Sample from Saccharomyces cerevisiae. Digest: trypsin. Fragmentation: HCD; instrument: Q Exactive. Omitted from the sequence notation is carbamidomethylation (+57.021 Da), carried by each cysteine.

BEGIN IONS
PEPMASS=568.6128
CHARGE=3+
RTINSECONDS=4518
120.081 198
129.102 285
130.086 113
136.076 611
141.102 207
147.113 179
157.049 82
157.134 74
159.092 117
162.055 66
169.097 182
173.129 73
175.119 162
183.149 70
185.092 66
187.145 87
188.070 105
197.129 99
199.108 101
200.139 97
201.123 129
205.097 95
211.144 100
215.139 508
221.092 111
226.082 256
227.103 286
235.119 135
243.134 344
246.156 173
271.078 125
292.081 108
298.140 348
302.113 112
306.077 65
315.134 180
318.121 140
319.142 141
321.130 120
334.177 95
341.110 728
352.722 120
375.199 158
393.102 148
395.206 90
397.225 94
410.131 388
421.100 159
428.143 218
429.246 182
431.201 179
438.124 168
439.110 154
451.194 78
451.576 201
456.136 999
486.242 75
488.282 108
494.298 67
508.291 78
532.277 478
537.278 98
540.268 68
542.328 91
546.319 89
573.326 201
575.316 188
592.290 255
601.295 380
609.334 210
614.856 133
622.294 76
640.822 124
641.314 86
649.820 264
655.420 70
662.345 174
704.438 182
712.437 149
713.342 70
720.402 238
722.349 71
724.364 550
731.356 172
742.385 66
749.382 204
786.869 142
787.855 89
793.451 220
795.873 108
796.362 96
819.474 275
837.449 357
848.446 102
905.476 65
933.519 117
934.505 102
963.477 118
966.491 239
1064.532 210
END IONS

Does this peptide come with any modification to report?
No, none to report.

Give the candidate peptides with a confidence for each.
LEYPHTDVSSSLEAR (firm, 99%)

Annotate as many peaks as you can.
{"y1": 175.119, "y2": 246.156, "y3": 375.199, "y4": 488.282, "y5": 575.316, "y6": 662.345, "y7": 749.382, "y8": 848.446, "y9": 963.477, "y10": 1064.532, "y11²⁺": 601.295, "y12²⁺": 649.820, "y13²⁺": 731.356, "y14²⁺": 795.873, "b2": 243.134, "y11-H2O²⁺": 592.290, "y12-H2O²⁺": 640.822, "y12-NH3²⁺": 641.314, "y13-H2O²⁺": 722.349, "y14-H2O²⁺": 786.869, "b5-H2O": 622.294, "a2": 215.139, "int. PHTD": 451.194, "immonium Y": 136.076}

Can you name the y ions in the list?
y1, y2, y3, y4, y5, y6, y7, y8, y9, y10, y11, y12, y13 and y14.